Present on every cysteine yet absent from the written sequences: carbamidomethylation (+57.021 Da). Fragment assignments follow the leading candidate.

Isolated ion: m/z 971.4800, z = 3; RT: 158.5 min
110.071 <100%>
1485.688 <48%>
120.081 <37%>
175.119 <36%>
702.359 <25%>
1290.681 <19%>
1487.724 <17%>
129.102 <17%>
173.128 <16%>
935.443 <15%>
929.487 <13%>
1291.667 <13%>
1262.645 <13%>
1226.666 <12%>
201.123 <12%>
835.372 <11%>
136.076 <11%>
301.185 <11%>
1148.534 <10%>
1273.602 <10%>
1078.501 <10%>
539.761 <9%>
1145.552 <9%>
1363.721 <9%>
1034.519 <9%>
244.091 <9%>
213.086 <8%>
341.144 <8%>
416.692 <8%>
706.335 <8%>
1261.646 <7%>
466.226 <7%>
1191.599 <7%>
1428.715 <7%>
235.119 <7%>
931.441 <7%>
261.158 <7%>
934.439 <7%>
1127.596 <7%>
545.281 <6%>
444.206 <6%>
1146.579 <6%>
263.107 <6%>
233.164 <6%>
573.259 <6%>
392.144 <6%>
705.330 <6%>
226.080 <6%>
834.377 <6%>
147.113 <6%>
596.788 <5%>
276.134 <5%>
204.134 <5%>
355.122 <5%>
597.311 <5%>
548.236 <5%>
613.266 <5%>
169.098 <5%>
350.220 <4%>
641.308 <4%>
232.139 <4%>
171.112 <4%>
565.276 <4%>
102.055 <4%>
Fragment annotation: 175.119 = y1 | 702.359 = y6 | 929.487 = y8 | 1145.552 = y10 | 1485.688 = y13 | 416.692 = b6²⁺ | 931.441 = b7 | 466.226 = b7²⁺ | 1078.501 = b8 | 539.761 = b8²⁺ | 1191.599 = b9 | 1146.579 = y20-NH3²⁺ | 1127.596 = b9-CH4SO | 1226.666 = b10-CH4SO | 1363.721 = b11-CH4SO | 169.098 = internal PA | 213.086 = internal PD | 233.164 = internal FI-CO | 235.119 = internal HP | 244.091 = internal DQ | 261.158 = internal FI | 341.144 = internal PDQ | 350.220 = internal IVH | 444.206 = internal SEQV | 102.055 = immonium E | 110.071 = immonium H | 120.081 = immonium F | 136.076 = immonium Y
Sequences that fit: {"M[Oxidation]RHYEVVFIVHPDQSEQVPAMVER": "very likely"}
PTMs: oxidation on M1 | Theoretical neutral mass: 2911.4109 Da | Share of listed intensity explained: 59% | Source protein: Small ribosomal subunit protein bS6 (rpsF, Q7WL35) | Position in protein: 1-24 | Neutral mass: 2911.418 Da | Order not shown by the fragments: M1-V6, V10-H11, P12-Q14, S15-E16, Q17-V18, P19-E23

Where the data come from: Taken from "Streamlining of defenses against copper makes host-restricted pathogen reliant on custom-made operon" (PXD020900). Species sampled: Bordetella bronchiseptica. Digestion protease: trypsin. Instrument = Q Exactive.